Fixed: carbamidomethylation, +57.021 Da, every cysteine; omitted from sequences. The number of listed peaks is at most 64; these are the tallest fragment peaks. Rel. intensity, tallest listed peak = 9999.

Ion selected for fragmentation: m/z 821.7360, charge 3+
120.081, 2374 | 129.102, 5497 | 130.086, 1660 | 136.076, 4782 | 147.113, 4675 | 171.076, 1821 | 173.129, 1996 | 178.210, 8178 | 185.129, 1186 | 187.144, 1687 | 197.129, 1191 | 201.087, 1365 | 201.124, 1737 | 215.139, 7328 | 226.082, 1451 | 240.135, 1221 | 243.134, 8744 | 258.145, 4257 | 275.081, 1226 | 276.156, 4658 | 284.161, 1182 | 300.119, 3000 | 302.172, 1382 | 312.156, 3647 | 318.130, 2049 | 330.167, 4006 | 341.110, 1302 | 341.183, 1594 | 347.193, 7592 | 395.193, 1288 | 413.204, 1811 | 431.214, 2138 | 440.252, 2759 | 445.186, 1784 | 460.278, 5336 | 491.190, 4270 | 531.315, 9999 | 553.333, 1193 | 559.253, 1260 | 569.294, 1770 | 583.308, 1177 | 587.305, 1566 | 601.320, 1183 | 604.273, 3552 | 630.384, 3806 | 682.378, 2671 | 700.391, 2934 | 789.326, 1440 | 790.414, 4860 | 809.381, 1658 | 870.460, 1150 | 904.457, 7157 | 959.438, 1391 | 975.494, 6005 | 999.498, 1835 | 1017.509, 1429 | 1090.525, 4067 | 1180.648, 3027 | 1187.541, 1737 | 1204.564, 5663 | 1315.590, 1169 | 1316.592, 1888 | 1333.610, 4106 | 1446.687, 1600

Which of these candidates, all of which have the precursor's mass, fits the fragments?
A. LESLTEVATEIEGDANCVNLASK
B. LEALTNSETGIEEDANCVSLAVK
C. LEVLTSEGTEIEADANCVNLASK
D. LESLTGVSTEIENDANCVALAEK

The answer is D. Matched b and y ions by option: 3 for A, 3 for B, 2 for C and 18 for D.

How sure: near certain, 99%
Fragment matches: y5 at 531.315 | b2 at 243.134 | y3 at 347.193 | a2 at 215.139 | y8 at 904.457 | y9 at 975.494 | y11 at 1204.564 | y1-H2O at 129.102 | y4 at 460.278 | y7 at 790.414 | y1 at 147.113 | y2 at 276.156 | y2-H2O at 258.145 | y12 at 1333.610 | y10 at 1090.525 | b3 at 330.167 | y6 at 630.384 | b3-H2O at 312.156 | int. STE-H2O at 300.119 | b7 at 700.391 | b7-H2O at 682.378 | int. ESLT at 431.214 | int. STE at 318.130 | int. SL-CO at 173.129 | y12-NH3 at 1316.592 | b10-H2O at 999.498 | int. ANCV at 445.186 | int. SL at 201.124 | y11-NH3 at 1187.541 | y1-NH3 at 130.086 | y13 at 1446.687 | b10 at 1017.509 | a3 at 302.172 | int. AE at 201.087 | int. NC at 275.081 | int. AL at 185.129 | b6 at 601.320 | b6-H2O at 583.308 | y12-H2O at 1315.590 | b9-H2O at 870.460